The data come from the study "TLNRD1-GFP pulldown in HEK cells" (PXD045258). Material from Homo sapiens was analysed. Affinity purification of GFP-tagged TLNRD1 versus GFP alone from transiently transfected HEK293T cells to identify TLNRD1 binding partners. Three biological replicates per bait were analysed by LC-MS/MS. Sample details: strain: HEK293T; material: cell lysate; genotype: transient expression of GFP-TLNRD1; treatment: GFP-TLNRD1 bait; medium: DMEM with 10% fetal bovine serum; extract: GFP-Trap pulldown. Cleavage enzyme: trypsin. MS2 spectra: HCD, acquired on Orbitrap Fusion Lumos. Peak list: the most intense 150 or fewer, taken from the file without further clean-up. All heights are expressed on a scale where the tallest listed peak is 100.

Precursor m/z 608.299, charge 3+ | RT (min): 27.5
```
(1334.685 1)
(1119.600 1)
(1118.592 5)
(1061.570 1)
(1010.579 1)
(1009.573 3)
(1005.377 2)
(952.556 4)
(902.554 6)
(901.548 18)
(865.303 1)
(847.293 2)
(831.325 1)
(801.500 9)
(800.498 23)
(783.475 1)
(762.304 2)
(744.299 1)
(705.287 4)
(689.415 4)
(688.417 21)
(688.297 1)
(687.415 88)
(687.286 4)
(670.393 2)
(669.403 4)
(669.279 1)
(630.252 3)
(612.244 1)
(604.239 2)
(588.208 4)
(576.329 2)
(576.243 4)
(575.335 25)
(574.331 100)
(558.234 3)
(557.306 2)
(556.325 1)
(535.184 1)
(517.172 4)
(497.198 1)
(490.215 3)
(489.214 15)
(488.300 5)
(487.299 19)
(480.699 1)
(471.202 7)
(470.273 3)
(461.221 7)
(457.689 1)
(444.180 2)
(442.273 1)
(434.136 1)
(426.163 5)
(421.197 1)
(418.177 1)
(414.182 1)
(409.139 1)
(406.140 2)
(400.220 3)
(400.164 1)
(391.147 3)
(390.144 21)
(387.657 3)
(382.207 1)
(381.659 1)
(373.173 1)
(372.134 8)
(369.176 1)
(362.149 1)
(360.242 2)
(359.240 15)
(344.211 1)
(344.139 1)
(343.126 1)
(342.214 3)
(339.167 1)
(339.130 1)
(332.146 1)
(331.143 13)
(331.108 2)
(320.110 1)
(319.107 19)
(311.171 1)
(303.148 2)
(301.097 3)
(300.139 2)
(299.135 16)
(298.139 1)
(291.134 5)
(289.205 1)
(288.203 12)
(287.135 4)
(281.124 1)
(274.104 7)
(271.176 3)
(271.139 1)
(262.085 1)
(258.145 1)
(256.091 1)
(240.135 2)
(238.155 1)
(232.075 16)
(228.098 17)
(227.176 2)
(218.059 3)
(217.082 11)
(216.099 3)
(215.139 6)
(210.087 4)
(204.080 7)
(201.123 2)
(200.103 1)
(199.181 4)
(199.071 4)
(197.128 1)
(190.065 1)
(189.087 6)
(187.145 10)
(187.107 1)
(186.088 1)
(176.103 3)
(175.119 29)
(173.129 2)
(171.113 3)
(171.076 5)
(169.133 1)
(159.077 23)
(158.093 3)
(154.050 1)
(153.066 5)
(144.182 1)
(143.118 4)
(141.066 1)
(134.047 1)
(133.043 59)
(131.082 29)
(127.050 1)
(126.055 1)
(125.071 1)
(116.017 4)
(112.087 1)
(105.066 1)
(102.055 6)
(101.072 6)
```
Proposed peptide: SAC(cam)AVSEGC(cam)TLLSQALR, probability 99%
Mods: carbamidomethylation on C3 and carbamidomethylation on C9
Chemical formula: C73H127N23O27S2
Theoretical neutral mass: 1821.8713 Da
Intensity explained: 84%
Bond coverage: 15 of 16
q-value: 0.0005
Organism: Homo sapiens
Ion assignments:
immonium Q: 101.072
immonium E: 102.055
immonium R-NH3: 112.087
a2: 131.082
immonium C(cam): 133.043
immonium C(cam) iso1: 134.047
b2-H2O: 141.066
internal AV-CO: 143.118
y1-NH3: 158.093
b2: 159.077
internal AV: 171.113
internal LS-CO: 173.129
y1: 175.119
internal VS: 187.107
internal TL-CO: 187.145
internal SE-CO: 189.087
internal GC(cam)-CO: 190.065
internal TL-H2O: 197.128
internal SE-H2O: 199.071
internal LL-CO: 199.181
internal QA: 200.103
internal LS: 201.123
internal AC(cam)-CO: 204.080
internal TL: 215.139
internal SQ: 216.099
internal SE: 217.082
internal GC(cam): 218.059
internal LL: 227.176
internal AC(cam): 232.075
internal AVS-H2O: 240.135
internal SEG-H2O: 256.091
internal AVS: 258.145
internal C(cam)T: 262.085
y2-NH3: 271.176
internal SEG: 274.104
internal SQA: 287.135
y2: 288.203
y2 iso1: 289.205
b3-H2O: 301.097
b3: 319.107
b3 iso1: 320.110
internal C(cam)AV: 331.143
internal C(cam)AV iso1: 332.146
y3-NH3: 342.214
y6^2: 344.211
y3: 359.240
y3 iso1: 360.242
a4: 362.149
b4-H2O: 372.134
internal VSEG: 373.173
b4: 390.144
b4 iso1: 391.147
internal LSQA: 400.220
internal C(cam)AVS: 418.177
internal SEGC(cam): 434.136
y8-H2O^2: 442.273
a5: 461.221
y4-NH3: 470.273
b5-H2O: 471.202
y4: 487.299
y4 iso1: 488.300
b5: 489.214
b5 iso1: 490.215
y5-H2O: 556.325
y5-NH3: 557.306
b6-H2O: 558.234
y5: 574.331
y5 iso1: 575.335
b6: 576.243
y6-H2O: 669.403
y6-NH3: 670.393
y6: 687.415
y6 iso1: 688.417
y6 iso2: 689.415
b7: 705.287
b8-H2O: 744.299
b8: 762.304
y7-NH3: 783.475
y7: 800.498
y7 iso1: 801.500
y8: 901.548
y8 iso1: 902.554
b10-H2O: 1005.377
y9: 1061.570
y10: 1118.592
y10 iso1: 1119.600
y12: 1334.685